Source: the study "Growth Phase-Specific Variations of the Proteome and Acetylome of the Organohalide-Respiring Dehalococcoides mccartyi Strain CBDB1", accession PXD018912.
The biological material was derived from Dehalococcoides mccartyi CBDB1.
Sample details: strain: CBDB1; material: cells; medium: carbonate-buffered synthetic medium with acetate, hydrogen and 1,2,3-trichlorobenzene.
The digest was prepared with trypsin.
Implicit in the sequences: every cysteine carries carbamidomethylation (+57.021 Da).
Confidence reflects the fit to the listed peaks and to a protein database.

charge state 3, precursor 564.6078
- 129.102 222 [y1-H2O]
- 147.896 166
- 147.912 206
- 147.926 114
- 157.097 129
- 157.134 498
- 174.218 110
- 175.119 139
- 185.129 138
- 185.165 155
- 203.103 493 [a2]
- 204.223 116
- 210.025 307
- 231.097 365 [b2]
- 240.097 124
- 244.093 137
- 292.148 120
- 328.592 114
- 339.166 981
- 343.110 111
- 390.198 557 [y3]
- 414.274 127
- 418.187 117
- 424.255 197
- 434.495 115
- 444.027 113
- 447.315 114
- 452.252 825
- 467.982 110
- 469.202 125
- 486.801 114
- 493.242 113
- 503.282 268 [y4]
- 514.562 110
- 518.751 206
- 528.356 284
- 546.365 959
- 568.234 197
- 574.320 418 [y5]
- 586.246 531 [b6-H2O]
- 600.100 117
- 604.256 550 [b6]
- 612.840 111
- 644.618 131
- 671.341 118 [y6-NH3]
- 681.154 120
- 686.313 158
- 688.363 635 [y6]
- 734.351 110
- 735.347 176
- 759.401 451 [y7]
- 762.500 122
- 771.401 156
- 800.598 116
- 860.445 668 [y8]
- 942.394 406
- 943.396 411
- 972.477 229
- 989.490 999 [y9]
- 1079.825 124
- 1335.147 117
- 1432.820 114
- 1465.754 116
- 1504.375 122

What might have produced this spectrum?
TESANTVETANAINEK 99%

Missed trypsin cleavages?
None were missed.

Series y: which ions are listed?
y3, y4, y5, y6, y7, y8 and y9.